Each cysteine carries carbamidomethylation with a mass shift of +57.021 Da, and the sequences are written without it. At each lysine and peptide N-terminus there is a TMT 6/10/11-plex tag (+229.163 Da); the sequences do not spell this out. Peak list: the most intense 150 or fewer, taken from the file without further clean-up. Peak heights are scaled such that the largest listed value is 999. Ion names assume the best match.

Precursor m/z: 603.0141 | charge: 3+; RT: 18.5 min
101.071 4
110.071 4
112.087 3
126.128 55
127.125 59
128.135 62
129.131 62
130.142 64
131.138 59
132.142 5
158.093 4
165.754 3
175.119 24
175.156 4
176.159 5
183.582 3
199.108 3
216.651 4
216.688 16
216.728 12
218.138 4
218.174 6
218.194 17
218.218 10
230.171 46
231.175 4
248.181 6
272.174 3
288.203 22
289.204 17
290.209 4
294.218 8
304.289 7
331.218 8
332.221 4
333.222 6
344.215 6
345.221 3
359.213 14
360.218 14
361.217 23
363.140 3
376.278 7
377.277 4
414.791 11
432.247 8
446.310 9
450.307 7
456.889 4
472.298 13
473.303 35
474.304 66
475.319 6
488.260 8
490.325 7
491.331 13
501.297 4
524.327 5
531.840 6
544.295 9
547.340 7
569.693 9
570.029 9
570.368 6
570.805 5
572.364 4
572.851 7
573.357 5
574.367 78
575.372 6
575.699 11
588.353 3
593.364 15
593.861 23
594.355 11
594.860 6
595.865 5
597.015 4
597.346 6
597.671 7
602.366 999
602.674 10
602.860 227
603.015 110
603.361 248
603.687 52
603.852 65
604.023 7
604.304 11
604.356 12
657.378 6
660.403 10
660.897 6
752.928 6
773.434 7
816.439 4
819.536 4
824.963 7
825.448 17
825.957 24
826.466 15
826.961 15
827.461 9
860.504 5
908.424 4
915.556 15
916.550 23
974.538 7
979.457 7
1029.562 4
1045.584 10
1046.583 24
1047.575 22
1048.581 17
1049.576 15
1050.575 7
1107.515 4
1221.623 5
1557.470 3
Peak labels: imm. Q = 101.071, imm. R-NH3 = 112.087, tag reporter = 126.128, tag reporter = 127.125, tag reporter = 128.135, tag reporter = 129.131, tag reporter = 130.142, tag reporter = 131.138, tag reporter isotope = 132.142, y1-NH3 = 158.093, y1 = 175.119, intact tag = 230.171, intact tag isotope = 231.175, b1 2+ = 294.218, b3 2+ = 414.791, b4 2+ = 450.307, y4 = 488.260, b5 2+ = 531.840, precursor-H2O 3+ = 597.015, precursor-NH3 3+ = 597.346, precursor 3+ = 603.015, b7 2+ = 660.403, b9 2+ = 752.928, y7 = 908.424, y8 = 979.457, y9 = 1107.515
Proposed peptide: KLQAYQEGQQR (good)
Molecular formula: C73[13C]8H133N21[15N]2O23 | Calculated mass: 1806.0154 Da | Share of listed intensity explained: 20% | Source protein: Ciliary rootlet coiled-coil, rootletin (Crocc, A0A8I5ZN13) | Residues: 160-170 | Species: Rattus norvegicus | Order taken from the database: Q6-E7, G8-Q9
Looks chimeric with: NAEIGNK (2+, m/z 602.36): y1 = 376.278, b3 = 544.295, y3 = 547.340, b4 = 657.378, y6 = 860.504

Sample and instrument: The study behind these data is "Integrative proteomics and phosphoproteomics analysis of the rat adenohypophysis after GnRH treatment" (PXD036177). Sample organism: Rattus norvegicus. Proteolysis was carried out with trypsin. Measured on Q Exactive HF (HCD).